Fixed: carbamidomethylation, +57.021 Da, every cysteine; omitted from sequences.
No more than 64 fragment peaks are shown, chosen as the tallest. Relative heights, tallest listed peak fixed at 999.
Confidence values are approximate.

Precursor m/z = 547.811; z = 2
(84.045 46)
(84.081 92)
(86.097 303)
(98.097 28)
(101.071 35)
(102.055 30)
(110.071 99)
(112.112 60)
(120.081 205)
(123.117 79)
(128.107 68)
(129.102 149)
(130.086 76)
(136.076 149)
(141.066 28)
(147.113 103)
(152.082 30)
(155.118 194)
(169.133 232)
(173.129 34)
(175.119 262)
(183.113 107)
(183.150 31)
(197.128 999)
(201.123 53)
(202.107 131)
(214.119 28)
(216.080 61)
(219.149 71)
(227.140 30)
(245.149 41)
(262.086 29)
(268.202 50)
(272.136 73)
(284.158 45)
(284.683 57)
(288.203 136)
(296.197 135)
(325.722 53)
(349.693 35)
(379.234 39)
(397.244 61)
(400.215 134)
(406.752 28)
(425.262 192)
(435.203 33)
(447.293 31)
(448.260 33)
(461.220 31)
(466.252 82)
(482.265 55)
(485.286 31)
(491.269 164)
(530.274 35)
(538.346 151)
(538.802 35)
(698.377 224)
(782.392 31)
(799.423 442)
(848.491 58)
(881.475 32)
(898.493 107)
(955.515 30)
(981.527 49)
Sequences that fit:
* (+26.02)-LGVTCIHIR: 70%
What each peak is: 175.12 y1, 288.20 y2, 425.26 y3, 538.35 y4, 698.38 y5, 349.69 y5++, 799.42 y6, 400.22 y6++, 898.49 y7, 955.52 y8, 197.13 b2, 296.20 b3, 397.24 b4, 782.39 y6-NH3, 379.23 b4-H2O, 112.11 a1, 169.13 a2, 268.20 a3, 538.80 prec-H2O++, 173.13 internal VT-CO, 183.11 internal VT-H2O, 201.12 internal VT, 262.09 internal TC, 86.10 immonium L/I, 110.07 immonium H

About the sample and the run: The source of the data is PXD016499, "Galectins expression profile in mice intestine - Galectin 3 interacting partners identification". The sample analysed here came from Mus musculus. Sample details: strain: C57BL/6; material: jejunum enterocytes. The digestion used trypsin. Fragmentation technique: HCD.